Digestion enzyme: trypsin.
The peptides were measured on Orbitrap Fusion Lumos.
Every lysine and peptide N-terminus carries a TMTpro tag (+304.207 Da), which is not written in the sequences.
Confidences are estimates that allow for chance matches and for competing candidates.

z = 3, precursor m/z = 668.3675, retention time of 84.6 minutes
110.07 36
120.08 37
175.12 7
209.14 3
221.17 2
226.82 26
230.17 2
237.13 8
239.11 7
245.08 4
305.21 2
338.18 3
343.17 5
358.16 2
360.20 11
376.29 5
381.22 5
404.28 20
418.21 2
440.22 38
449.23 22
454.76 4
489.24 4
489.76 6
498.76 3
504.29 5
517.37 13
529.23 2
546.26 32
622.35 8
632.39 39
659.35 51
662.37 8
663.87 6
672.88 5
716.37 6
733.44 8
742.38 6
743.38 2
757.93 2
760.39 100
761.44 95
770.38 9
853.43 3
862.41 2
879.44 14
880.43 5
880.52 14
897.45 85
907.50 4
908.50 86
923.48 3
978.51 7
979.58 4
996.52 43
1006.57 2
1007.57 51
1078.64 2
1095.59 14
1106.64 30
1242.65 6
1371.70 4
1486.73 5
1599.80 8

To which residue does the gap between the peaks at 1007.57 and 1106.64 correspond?
A gap of 99.07 fits valine (V), residue mass 99.07.

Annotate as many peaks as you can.
110.07 H immonium; 120.08 F immonium; 175.12 y1; 209.14 internal VH-CO; 237.13 internal VH; 239.11 internal HT; 245.08 internal DE; 305.21 intact tag; 338.18 internal VHT; 343.17 y3-NH3; 358.16 internal LDE; 360.20 y3; 376.29 a1; 404.28 b1; 440.22 y8-H2O^2; 449.23 y8^2; 489.24 y4; 489.76 y9-H2O^2; 498.76 y9^2; 517.37 b2; 529.23 y5-NH3; 546.26 y5; 622.35 b8^2; 632.39 b3; 659.35 y6; 662.37 p-H2O^3; 663.87 b9-H2O^2; 672.88 b9^2; 733.44 a4; 742.38 y7-H2O; 757.93 b11^2; 760.39 y7; 761.44 b4; 879.44 y8-H2O; 880.43 y8-NH3; 897.45 y8; 908.50 b5; 978.51 y9-H2O; 979.58 a6; 996.52 y9; 1007.57 b6; 1078.64 a7; 1095.59 y10; 1106.64 b7; 1242.65 y11; 1371.70 y12; 1486.73 y13; 1599.80 y14

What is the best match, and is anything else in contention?
VLDEFVVHTLGENAR, almost certain

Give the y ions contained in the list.
y1, y3, y4, y5, y6, y7, y8, y9, y10, y11, y12, y13 and y14.

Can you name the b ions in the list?
b1, b2, b3, b4, b5, b6, b7, b8, b9 and b11.

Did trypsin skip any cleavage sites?
No, none.